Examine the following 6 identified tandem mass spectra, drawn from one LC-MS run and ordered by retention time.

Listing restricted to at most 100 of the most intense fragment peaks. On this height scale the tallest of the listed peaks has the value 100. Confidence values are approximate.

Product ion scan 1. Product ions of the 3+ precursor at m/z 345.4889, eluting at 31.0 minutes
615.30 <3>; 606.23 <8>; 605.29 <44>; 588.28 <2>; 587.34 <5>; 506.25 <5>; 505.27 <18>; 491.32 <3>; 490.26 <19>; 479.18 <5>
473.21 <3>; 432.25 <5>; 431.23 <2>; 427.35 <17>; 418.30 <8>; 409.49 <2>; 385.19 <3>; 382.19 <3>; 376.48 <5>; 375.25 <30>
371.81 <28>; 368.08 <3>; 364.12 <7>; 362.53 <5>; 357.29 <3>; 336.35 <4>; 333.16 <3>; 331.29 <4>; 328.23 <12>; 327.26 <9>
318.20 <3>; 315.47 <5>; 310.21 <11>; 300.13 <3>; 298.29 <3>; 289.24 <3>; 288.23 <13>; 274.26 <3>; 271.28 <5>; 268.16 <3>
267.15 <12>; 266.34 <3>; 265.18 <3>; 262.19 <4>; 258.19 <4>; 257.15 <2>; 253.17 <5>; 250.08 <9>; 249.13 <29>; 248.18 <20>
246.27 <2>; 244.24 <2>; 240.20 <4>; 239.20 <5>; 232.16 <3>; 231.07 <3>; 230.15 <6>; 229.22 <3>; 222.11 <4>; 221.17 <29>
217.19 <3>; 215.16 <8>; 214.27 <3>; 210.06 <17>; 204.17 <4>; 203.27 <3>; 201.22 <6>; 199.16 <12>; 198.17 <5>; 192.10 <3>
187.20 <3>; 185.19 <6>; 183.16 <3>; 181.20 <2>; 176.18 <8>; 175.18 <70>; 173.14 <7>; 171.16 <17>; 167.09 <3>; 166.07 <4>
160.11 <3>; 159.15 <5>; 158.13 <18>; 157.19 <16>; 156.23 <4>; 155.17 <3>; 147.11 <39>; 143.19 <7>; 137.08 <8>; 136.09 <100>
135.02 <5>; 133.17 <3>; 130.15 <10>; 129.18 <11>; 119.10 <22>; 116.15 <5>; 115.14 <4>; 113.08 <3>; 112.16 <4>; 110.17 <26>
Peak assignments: 110.17 (immonium H), 136.09 (immonium Y), 147.11 (b2^2+), 158.13 (y1-NH3), 175.18 (y1), 288.23 (y2), 371.81 (y6^2+), 375.25 (y3), 427.35 (y7-H2O^2+), 490.26 (y4), 491.32 (y4 M+1), 605.29 (y5), 606.23 (y5 M+1)
Sequence: YEHDDSIR, 99%

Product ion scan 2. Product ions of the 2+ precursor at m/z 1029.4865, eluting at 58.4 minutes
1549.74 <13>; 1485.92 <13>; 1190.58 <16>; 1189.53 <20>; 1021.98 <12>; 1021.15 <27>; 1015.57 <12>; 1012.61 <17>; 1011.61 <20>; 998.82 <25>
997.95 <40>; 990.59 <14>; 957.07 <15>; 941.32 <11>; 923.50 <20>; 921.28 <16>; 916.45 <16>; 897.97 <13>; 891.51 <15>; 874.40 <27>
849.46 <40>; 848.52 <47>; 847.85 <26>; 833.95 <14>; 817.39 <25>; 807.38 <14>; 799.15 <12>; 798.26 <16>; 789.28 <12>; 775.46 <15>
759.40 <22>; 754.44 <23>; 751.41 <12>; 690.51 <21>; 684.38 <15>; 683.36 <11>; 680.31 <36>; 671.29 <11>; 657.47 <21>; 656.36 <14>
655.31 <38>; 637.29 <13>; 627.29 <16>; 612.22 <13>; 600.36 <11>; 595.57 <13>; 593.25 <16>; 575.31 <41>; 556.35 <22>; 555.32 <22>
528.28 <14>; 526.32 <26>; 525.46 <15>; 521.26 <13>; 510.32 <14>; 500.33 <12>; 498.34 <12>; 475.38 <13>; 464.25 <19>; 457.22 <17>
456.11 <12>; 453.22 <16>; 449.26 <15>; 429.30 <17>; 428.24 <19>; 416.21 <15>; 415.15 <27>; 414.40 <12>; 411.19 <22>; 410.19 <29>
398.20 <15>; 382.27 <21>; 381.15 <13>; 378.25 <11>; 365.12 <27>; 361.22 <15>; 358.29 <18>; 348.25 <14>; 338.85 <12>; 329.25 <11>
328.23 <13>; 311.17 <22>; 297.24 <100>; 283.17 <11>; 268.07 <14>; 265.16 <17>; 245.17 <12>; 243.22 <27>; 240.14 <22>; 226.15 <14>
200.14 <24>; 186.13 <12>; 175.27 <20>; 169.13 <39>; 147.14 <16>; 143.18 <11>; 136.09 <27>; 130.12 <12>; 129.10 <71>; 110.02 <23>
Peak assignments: 129.10 (y1-H2O), 147.14 (y1), 200.14 (y2-H2O), 265.16 (b2), 328.23 (y3-H2O), 410.19 (b3-H2O), 428.24 (b3), 500.33 (y5-H2O), 575.31 (y6), 595.57 (y13^2+), 612.22 (b5), 655.31 (a6), 683.36 (b6), 690.51 (y7), 759.40 (y16^2+), 990.59 (y10), 1189.53 (y13), 1190.58 (y13 M+1)
Sequence: YTYLAAWGAADNADGGDKAK, 90%

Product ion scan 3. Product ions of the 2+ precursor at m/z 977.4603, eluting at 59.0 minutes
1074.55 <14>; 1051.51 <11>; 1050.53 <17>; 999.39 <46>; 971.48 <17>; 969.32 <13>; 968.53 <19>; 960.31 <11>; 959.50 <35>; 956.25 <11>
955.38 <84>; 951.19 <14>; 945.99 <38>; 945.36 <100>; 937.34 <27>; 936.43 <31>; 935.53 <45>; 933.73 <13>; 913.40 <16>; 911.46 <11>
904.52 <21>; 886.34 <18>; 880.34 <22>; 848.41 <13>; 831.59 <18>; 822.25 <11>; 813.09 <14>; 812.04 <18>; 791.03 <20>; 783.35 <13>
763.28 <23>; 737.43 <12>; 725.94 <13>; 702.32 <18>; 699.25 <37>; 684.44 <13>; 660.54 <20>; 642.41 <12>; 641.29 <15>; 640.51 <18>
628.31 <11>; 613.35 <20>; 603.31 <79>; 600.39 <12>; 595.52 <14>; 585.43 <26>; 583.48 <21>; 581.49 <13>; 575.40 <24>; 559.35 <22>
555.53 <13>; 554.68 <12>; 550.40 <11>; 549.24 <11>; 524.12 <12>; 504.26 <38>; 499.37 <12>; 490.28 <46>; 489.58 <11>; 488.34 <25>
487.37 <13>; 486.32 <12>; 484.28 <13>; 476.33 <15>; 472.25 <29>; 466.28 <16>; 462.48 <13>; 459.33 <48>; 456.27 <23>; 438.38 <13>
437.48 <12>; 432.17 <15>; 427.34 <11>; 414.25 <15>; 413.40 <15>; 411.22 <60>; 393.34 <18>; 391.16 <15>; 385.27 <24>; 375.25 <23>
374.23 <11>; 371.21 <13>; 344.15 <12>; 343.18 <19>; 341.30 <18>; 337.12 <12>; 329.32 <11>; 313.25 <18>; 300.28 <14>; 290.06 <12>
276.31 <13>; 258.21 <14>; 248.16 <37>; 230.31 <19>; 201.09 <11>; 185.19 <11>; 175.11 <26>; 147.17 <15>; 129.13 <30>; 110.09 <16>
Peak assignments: 110.09 (immonium H), 129.13 (y1-H2O), 147.17 (y1), 201.09 (b2), 248.16 (y2), 300.28 (b3), 411.22 (y3), 486.32 (b5-H2O), 504.26 (b5), 613.35 (a6), 641.29 (b6), 886.34 (b9), 955.38 (y8), 956.25 (y8 M+1), 968.53 (parent-H2O^2+), 999.39 (b10), 1050.53 (y9-H2O)
Sequence: ISVM[Oxidation]GHGMGIPSC[Carbamidomethyl]SIYTK, 95%

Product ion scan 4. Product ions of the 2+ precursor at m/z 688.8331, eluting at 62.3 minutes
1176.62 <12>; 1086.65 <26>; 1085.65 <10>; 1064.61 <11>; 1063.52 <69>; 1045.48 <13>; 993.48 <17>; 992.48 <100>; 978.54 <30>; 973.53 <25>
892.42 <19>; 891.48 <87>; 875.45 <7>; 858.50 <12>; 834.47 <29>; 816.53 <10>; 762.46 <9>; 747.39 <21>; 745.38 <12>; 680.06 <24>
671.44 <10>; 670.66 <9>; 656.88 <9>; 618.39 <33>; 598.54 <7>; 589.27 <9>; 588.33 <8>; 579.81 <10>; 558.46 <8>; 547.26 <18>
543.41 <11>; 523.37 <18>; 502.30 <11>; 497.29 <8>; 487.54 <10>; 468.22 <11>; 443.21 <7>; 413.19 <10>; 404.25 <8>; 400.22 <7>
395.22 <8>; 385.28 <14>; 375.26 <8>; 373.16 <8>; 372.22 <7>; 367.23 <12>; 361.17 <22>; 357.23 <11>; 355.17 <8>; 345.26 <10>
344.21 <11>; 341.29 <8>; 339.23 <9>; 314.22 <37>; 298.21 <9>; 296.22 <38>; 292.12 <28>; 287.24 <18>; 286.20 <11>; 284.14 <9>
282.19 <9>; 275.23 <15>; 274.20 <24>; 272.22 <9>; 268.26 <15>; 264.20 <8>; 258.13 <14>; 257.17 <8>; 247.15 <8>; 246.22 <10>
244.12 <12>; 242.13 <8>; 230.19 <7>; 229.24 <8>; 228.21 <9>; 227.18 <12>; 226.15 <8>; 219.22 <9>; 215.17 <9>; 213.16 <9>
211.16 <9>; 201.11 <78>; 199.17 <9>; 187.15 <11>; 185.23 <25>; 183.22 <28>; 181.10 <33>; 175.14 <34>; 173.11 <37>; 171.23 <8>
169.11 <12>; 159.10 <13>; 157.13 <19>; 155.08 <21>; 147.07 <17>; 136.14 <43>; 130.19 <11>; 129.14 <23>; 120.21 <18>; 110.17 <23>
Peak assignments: 157.13 (y1-H2O), 159.10 (immonium W), 173.11 (a2), 175.14 (y1), 201.11 (b2), 286.20 (a3), 296.22 (b3-H2O), 314.22 (b3), 344.21 (y2-NH3), 357.23 (a4), 361.17 (y2), 367.23 (b4-H2O), 385.28 (b4), 468.22 (b5-H2O), 543.41 (b6), 547.26 (y3), 618.39 (y4), 680.06 (parent-H2O^2+), 747.39 (y5), 834.47 (y6), 891.48 (y7), 892.42 (y7 M+1), 992.48 (y8), 993.48 (y8 M+1), 1045.48 (y9-H2O), 1063.52 (y9), 1064.61 (y9 M+1), 1176.62 (y10)
Sequence: EALATGSEAWWR, 99%

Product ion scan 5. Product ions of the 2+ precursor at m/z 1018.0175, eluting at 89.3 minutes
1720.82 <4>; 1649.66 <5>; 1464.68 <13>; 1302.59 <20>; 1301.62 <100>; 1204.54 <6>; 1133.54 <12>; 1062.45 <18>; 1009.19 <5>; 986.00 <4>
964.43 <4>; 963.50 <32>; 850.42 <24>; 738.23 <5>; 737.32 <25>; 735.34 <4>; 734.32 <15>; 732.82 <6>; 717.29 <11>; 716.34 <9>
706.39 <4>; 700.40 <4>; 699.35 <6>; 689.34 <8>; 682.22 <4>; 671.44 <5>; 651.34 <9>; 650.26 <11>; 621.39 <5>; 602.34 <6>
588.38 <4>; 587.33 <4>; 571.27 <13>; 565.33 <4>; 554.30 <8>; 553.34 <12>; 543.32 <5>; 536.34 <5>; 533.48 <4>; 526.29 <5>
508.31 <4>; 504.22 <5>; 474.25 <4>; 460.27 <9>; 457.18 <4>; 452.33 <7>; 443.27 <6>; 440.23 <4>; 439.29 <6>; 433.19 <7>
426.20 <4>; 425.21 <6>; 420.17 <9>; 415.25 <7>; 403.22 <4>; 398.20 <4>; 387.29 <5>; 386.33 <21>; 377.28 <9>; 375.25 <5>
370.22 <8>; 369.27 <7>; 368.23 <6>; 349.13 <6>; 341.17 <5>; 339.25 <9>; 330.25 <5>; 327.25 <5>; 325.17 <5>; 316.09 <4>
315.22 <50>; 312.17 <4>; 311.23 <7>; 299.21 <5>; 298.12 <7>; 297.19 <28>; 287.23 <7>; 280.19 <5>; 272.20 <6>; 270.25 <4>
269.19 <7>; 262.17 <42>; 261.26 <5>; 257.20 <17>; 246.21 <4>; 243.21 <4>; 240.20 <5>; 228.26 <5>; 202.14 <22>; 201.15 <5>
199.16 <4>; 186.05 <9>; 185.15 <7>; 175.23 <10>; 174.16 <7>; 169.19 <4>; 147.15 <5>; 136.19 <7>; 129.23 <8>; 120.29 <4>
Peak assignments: 136.19 (immonium Y), 174.16 (a2), 175.23 (y1), 185.15 (b2-NH3), 202.14 (b2), 262.17 (y2), 287.23 (a3), 297.19 (b3-H2O), 315.22 (b3), 368.23 (b4-H2O), 369.27 (b4-NH3), 377.28 (y3), 386.33 (b4), 387.29 (b4 M+1), 415.25 (a5), 425.21 (b5-H2O), 443.27 (b5), 543.32 (a6), 553.34 (b6-H2O), 571.27 (b6), 650.26 (y5), 706.39 (a7), 716.34 (b7-H2O), 717.29 (b7-NH3), 734.32 (b7), 735.34 (b7 M+1), 737.32 (y6), 738.23 (y6 M+1), 850.42 (y7), 963.50 (y8), 964.43 (y8 M+1), 1062.45 (y9), 1133.54 (y10), 1204.54 (y11), 1301.62 (y12), 1302.59 (y12 M+1), 1464.68 (y13), 1720.82 (y16)
Sequence: NSIAGQYPAAVILSC[Carbamidomethyl]IDSR, 99%

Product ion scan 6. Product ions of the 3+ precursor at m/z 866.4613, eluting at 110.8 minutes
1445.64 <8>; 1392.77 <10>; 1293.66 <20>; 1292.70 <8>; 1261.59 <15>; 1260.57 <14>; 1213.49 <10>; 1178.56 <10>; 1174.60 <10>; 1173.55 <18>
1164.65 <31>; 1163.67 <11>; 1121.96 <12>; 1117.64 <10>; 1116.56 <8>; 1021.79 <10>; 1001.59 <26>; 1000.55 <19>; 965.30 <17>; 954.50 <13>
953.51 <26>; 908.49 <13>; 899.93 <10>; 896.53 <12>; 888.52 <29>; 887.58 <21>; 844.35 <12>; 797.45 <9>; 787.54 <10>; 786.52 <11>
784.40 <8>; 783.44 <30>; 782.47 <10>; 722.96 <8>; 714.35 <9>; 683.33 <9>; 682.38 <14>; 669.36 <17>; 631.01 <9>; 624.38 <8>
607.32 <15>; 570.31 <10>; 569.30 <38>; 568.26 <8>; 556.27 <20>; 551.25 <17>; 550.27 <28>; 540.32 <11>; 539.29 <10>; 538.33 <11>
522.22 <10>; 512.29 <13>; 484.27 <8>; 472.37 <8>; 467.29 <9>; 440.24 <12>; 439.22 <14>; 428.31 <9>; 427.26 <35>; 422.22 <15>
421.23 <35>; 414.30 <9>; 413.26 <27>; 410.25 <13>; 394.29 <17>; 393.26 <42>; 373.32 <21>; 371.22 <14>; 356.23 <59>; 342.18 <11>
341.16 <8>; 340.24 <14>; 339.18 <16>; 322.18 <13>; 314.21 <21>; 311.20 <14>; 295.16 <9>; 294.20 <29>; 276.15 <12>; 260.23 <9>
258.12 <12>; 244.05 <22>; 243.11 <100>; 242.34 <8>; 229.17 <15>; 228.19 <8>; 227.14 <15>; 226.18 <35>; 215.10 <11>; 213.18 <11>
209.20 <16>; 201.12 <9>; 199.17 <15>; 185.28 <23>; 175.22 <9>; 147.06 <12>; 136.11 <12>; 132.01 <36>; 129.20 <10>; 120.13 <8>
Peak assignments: 136.11 (immonium Y), 175.22 (y1), 215.10 (a2), 226.18 (b2-NH3), 243.11 (b2), 258.12 (y2-H2O), 276.15 (y2), 339.18 (b3-NH3), 356.23 (b3), 410.25 (b4-NH3), 413.26 (y3), 414.30 (y3 M+1), 421.23 (y12^3+), 427.26 (b4), 428.31 (b4 M+1), 512.29 (y4), 556.27 (b5), 569.30 (y5), 570.31 (y5 M+1), 631.01 (y12^2+), 669.36 (b6), 682.38 (y6), 782.47 (b7), 783.44 (y7), 784.40 (y7 M+1), 896.53 (y8), 953.51 (y9), 954.50 (y9 M+1), 965.30 (y18^2+), 1021.79 (y19^2+), 1116.56 (y10), 1173.55 (y11), 1174.60 (y11 M+1), 1260.57 (y12)
Sequence: NQLAELIEQINASGYGLTLGVHTR, 99%

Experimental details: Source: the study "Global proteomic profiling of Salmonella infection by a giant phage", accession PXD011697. Species sampled: Salmonella phage SPN3US. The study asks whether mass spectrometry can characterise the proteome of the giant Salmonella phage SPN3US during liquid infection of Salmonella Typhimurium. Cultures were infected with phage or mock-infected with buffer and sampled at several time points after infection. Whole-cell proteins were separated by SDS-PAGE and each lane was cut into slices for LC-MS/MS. Cells pelleted, boiled in SDS buffer, separated on 12% SDS-PAGE, each lane cut into six slices, reduced (TCEP), alkylated (iodoacetamide), trypsin digested in gel; HPLC-ESI-MS/MS on Orbitrap Fusion Lumos. Experimental condition: material: cells; medium: M9CA medium with glucose. Digest: trypsin. The instrument in this experiment was Orbitrap Fusion Lumos. Expect fragment mass errors of up to 0.5 m/z.